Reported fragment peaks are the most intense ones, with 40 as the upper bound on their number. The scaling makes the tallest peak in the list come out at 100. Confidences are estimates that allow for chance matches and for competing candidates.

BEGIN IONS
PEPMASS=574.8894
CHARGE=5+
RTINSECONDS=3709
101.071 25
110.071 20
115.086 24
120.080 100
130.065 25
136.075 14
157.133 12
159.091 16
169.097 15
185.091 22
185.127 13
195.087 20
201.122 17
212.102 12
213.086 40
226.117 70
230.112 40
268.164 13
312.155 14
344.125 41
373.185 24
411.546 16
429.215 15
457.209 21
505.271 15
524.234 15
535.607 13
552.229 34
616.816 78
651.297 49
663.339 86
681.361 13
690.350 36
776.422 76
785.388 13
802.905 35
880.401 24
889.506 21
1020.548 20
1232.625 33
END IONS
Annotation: 120.080 -> imm(F), 663.339 -> y6+, 616.816 -> y11++, 776.422 -> y7+, 226.117 -> internal PQ, 651.297 -> b6+, 344.125 -> internal PDM, 230.112 -> internal TQ, 213.086 -> internal PD, 690.350 -> y12++, 802.905 -> y14++, 552.229 -> b5+, 1232.625 -> y11+, 101.071 -> imm(Q), 880.401 -> b8+, 373.185 -> internal PQF, 185.091 -> internal PD-CO, 889.506 -> y8+, 457.209 -> internal PDMI, 195.087 -> b2+, 110.071 -> imm(H), 1020.548 -> y9+, 201.122 -> internal VT, 159.091 -> imm(W), 411.546 -> y11+++, 169.097 -> y4+++, 505.271 -> y4+, 524.234 -> a5+, 185.127 -> internal IA, 535.607 -> y14+++, 212.102 -> internal TQ-H2O, 157.133 -> internal IA-CO
Match: GHNGWVTQIATTPQFPDMILSASRDK
Certainty: strong
Also possible: nothing close
Calculated monoisotopic mass: 2869.4181 Da | Bonds covered: 12 of 25 | From protein: Small ribosomal subunit protein RACK1 (RACK1, P63244) | Position in protein: 13-38 | Taxon: Homo sapiens | Precursor neutral mass: 2869.411 Da | Order taken from the database: G1-H2, N3-W5, T7-Q8, I9-T12, P13-Q14, P16-D17, S21-A22, S23-K26

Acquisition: The sample derives from Homo sapiens. Sample details: strain: HEK293; material: cells; extract: total proteome; method: SILAC labelling; fraction: 10. The proteins had been digested by trypsin. Ions fragmented via HCD.